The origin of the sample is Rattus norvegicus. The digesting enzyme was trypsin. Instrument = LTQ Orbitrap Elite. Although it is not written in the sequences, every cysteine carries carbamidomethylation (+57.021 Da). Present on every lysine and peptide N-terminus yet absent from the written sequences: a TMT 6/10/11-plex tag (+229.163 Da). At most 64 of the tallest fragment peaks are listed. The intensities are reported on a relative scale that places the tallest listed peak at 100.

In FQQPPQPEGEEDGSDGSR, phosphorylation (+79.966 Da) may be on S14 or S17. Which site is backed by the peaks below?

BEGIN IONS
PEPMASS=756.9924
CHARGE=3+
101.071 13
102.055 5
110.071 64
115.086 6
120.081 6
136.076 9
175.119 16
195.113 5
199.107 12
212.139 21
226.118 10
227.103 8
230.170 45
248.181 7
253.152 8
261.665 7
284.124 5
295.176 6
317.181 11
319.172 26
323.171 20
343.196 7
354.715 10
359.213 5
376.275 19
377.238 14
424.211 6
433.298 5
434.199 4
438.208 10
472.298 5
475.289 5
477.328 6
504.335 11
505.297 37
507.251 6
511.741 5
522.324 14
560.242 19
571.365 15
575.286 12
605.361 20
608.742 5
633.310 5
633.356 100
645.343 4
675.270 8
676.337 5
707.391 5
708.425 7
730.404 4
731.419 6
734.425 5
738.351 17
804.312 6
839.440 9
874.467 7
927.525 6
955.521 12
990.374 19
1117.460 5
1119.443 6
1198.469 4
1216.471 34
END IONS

Modification at S14 explains y3 at 319.172 and y4 at 434.199; modification at S17 does not. It sits on S14: FQQPPQPEGEEDGS[+79.9663]DGSR.

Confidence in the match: 99%
Annotation: 175.119: y1 +R; 319.172: y3 +GS; 434.199: y4 +D; 377.238: b1 +F; 505.297: b2 +Q; 633.356: b3 +Q; 730.404: b4 +P; 955.521: b6 +PQ; 560.242: y6-H3PO4; 675.270: y7-H3PO4; 804.312: y8-H3PO4; 990.374: y10-H3PO4; 1216.471: y12-H3PO4; 608.742: y12-H3PO4++; 605.361: a3; 927.525: a6; 195.113: internal PP; 199.107: internal PE-CO; 226.118: internal QP; 227.103: internal PE; 284.124: internal PEG; 323.171: internal QPP; 101.071: imm(Q); 102.055: imm(E); 120.081: imm(F); 230.170: intact tag